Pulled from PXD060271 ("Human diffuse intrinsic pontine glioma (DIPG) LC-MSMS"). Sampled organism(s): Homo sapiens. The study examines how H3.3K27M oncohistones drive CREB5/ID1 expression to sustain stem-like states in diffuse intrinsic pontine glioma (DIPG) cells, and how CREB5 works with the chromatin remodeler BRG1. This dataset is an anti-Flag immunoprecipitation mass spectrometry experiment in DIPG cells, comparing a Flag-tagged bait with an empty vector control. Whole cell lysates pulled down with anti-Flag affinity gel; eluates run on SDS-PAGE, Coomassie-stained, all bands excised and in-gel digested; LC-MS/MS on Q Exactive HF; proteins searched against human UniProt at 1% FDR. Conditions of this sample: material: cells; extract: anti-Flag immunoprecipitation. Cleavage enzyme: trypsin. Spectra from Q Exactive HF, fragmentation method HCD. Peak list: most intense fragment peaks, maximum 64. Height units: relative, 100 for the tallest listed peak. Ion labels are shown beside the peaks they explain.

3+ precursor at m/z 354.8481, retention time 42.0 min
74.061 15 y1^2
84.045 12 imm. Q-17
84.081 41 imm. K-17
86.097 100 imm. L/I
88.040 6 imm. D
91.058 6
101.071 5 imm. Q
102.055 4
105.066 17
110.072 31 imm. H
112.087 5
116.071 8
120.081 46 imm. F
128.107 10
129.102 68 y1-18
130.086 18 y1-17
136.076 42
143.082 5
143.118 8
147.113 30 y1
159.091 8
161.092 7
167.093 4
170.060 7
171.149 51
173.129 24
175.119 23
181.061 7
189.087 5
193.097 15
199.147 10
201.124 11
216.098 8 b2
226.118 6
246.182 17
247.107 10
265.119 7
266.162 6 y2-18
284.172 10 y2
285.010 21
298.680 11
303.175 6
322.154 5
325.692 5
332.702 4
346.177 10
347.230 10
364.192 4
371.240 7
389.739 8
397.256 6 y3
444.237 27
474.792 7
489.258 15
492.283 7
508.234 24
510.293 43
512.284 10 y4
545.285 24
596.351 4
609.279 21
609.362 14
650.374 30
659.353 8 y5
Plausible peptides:
#1 SQSTFDIHK, 99%
Molecular formula: C46H71N13O16 | Theoretical neutral mass: 1061.5142 Da | Precursor mass error: +7.8 ppm | Matched intensity: 40% | Bond coverage: 6 of 8 | From protein: Chromodomain-helicase-DNA-binding protein 8 (CHD8, Q9HCK8) | Location: 1540-1548 | Precursor neutral mass: 1061.522 Da